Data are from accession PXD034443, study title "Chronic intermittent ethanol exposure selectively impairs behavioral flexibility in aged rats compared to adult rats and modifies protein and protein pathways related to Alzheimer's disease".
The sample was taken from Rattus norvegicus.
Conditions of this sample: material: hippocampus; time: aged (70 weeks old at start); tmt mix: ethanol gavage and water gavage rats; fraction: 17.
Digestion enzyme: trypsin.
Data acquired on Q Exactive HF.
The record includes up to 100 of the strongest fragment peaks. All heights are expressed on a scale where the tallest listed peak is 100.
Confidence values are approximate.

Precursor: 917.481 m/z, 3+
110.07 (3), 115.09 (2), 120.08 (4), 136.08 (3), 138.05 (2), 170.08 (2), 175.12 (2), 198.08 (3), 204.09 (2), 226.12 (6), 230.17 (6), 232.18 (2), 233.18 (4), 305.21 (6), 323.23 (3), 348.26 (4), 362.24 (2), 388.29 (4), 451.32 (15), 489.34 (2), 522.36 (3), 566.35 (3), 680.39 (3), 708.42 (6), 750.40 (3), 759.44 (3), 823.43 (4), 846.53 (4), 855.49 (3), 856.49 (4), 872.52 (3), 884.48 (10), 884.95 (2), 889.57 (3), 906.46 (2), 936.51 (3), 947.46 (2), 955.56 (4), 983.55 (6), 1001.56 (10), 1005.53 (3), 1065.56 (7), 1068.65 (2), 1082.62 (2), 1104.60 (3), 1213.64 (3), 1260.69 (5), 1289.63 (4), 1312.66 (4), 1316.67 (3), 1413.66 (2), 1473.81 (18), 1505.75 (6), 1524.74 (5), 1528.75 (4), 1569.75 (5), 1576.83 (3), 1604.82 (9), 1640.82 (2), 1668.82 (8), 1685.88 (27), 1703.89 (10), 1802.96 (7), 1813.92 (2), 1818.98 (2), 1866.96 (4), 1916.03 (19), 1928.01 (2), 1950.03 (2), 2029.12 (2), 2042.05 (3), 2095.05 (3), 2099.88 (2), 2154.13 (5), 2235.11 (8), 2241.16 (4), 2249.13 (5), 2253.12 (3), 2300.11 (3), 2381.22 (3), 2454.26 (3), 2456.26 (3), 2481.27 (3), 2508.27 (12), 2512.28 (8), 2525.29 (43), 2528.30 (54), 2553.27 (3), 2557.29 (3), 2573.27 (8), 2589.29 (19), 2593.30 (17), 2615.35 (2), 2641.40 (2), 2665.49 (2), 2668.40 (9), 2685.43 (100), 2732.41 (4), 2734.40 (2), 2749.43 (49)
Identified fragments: {"451.32": "y1 +K[TMTpro]", "566.35": "y2 +D", "680.39": "y3 +N", "884.48": "y5 +FG", "983.55": "y6 +V", "1082.62": "y7 +V", "1685.88": "y13", "1928.01": "y15 +LE", "2042.05": "y16 +N", "362.24": "b1 +[TMTpro]-G", "823.43": "b5", "936.51": "b6 +L", "1065.56": "b7 +E", "1413.66": "b10 +PD[Cation:Na]N", "1569.75": "b12 +VG", "1668.82": "b13 +V", "1866.96": "b15 +VV", "2300.11": "b19", "872.52": "b6-CH4SO", "1001.56": "b7-CH4SO", "1505.75": "b12-CH4SO", "1604.82": "b13-CH4SO", "1703.89": "b14-CH4SO", "1802.96": "b15-CH4SO", "1950.03": "b16-CH4SO", "1640.82": "a13", "120.08": "immonium F", "305.21": "cleaved tag"}
Possible sequences:
#1 [TMTpro]-GM[Oxidation]SLNLEPDNVGVVVFGNDK[TMTpro] with a sodium ion in place of a proton (+21.982 Da); the site is not settled: 90%
Neutral mass: 2749.421 Da